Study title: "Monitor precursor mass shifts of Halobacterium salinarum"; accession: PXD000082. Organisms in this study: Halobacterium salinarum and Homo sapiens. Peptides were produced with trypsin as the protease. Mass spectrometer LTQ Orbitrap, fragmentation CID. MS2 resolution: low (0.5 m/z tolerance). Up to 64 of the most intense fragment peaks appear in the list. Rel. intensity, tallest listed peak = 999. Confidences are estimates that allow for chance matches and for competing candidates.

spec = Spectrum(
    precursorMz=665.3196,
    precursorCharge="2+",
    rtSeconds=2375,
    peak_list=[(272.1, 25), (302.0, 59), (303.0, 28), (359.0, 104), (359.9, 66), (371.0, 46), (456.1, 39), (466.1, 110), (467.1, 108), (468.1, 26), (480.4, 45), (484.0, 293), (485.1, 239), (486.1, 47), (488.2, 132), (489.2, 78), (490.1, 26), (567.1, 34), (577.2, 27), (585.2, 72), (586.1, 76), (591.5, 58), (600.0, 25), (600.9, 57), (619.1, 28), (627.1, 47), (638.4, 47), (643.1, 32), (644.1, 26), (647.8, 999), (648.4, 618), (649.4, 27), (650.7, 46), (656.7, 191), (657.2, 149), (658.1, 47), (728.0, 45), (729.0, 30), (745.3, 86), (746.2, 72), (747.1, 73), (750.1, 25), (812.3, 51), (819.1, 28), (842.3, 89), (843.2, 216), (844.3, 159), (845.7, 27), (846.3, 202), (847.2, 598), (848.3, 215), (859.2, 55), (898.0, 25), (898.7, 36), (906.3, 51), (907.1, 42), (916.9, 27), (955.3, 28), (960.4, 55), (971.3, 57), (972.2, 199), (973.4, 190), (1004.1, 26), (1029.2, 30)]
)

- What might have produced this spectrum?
  GPDTITSGIEGPW [99%]

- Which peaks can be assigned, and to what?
  302.0 → y(2)
359.0 → y(3)
371.0 → b(4)
456.1 → a(5)
466.1 → b(5)-18
484.0 → b(5)
488.2 → y(4)
567.1 → b(6)-18
585.2 → b(6)
657.2 → precursor-17(2+)
745.3 → y(7)
842.3 → b(9)
846.3 → y(8)
971.3 → b(10)

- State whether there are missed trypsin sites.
  Missed sites: 0.

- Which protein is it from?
  Catalase-peroxidase (katG, O73955, Halobacterium salinarum), residues 288 to 300.

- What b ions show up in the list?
  b4, b5, b6, b9 and b10.